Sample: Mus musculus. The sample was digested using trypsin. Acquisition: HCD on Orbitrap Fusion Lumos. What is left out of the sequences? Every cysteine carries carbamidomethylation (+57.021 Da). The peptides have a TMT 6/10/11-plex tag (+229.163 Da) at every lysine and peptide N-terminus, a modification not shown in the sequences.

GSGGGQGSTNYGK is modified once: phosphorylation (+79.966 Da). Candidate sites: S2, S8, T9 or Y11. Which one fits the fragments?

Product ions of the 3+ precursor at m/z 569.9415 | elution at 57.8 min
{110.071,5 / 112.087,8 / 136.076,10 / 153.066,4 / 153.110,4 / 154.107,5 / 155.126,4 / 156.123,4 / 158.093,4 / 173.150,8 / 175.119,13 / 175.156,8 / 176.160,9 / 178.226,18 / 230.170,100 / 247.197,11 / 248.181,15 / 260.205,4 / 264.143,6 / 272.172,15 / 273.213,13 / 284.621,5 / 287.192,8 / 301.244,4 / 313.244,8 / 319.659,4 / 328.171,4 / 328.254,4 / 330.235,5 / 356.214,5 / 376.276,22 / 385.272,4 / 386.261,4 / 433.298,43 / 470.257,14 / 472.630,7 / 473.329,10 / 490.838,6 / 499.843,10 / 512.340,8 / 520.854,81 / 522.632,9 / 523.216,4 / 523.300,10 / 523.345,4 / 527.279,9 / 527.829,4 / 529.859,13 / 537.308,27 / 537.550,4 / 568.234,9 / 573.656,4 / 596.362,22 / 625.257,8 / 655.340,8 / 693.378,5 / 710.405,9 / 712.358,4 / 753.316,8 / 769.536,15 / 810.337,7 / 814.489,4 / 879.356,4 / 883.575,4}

When tested against b(4)+ at 568.234, b(5)+ at 625.257 and b(6)+ at 753.316, the placement at S2 holds and the placement at S8 does not. Agreement with b(4)+ at 568.234, b(5)+ at 625.257 and b(6)+ at 753.316 is found for S2 but not for T9. The observation of b(4)+ at 568.234, y(3)+ at 596.362 and y(4)+ at 710.405 is consistent with S2 and inconsistent with Y11. The site turns out to be S2: GS(+79.97)GGGQGSTNYGK.

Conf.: 0.99
Peak labels: whole tag = 230.17, y(2)+ = 433.30, y(3)+ = 596.36, y(1)+ = 376.28, b(4)-H3PO4+ = 470.26, Imm-Y = 136.08, y(4)+ = 710.41, b(4)+ = 568.23, b(5)-H3PO4+ = 527.28, b(6)-H3PO4+ = 655.34, b(5)+ = 625.26, b(1)+ = 287.19, b(6)+ = 753.32, b(7)+ = 810.34, y(4)-NH3+ = 693.38, b(2)-H3PO4+ = 356.21, b(7)-H3PO4+ = 712.36, b(8)-H2O+ = 879.36